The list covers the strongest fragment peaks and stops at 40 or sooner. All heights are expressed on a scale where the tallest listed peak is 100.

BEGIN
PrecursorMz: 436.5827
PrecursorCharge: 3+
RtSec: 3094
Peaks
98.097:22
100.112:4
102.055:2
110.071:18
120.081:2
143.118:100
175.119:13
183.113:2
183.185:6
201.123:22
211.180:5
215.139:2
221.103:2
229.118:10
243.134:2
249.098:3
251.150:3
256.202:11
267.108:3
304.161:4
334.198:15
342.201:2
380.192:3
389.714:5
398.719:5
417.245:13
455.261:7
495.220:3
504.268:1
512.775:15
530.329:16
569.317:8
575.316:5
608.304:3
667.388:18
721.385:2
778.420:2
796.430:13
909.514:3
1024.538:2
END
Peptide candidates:
  [+57.0215]-ILDIEHLLER: probable
Modifications: carbamidomethylation on the N-terminus
Intensity explained: 84%
Bonds covered: 9 of 9
Organism: Acetivibrio thermocellus
Fragment annotation: y1 (175.119) | y2 (304.161) | y3 (417.245) | y4 (530.329) | y5 (667.388) | y5^2+ (334.198) | y6 (796.430) | y6^2+ (398.719) | y7 (909.514) | y7^2+ (455.261) | y8 (1024.538) | y8^2+ (512.775) | y9^2+ (569.317) | a1 (143.118) | a2 (256.202) | internal LD-CO (201.123) | internal IE-CO (215.139) | internal LD (229.118) | internal IE (243.134) | internal EH-H2O (249.098) | internal HL (251.150) | internal EH (267.108) | internal LDI (342.201) | internal IEH (380.192) | internal DIEH (495.220) | imm E (102.055) | imm H (110.071)

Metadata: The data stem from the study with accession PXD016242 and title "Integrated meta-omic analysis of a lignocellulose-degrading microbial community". Conditions of this sample: organism: SEM1b microbial consortium (Ruminiclostridium thermocellum, Coprothermobacter proteolyticus, Methanothermobacter thermautotrophicus and others); material: cells from culture; medium: spruce cellulose medium; time: 23 h. Proteins were proteolysed with trypsin. Instrument used: Q Exactive. Fragmentation used: HCD.